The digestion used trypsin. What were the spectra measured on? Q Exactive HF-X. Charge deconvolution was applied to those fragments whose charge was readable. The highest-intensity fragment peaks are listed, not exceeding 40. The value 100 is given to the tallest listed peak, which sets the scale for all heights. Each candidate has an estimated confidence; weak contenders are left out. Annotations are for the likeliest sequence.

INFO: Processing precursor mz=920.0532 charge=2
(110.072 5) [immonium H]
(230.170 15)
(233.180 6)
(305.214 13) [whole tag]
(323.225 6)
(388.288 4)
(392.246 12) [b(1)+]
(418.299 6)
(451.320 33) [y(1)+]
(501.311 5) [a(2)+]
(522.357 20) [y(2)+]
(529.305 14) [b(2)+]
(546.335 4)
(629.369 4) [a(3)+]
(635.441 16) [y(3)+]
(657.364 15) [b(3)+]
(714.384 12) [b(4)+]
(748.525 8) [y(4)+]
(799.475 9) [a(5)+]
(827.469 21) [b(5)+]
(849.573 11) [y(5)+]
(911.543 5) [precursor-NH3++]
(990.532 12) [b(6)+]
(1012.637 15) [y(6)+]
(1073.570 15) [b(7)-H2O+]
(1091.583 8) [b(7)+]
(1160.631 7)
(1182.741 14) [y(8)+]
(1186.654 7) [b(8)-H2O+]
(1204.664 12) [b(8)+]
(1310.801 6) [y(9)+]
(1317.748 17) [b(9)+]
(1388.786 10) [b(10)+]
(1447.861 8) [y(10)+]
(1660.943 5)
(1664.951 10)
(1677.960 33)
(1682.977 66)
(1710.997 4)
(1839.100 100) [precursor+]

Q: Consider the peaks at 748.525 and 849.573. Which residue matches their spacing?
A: Between the peaks lies a gap of 101.048, matching threonine (T), for which the residue mass is 101.048.

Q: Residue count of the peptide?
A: It contains 11 residues.

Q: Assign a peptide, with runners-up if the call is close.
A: [TMTpro]-SHQGIYTLLAK[TMTpro] (0.99)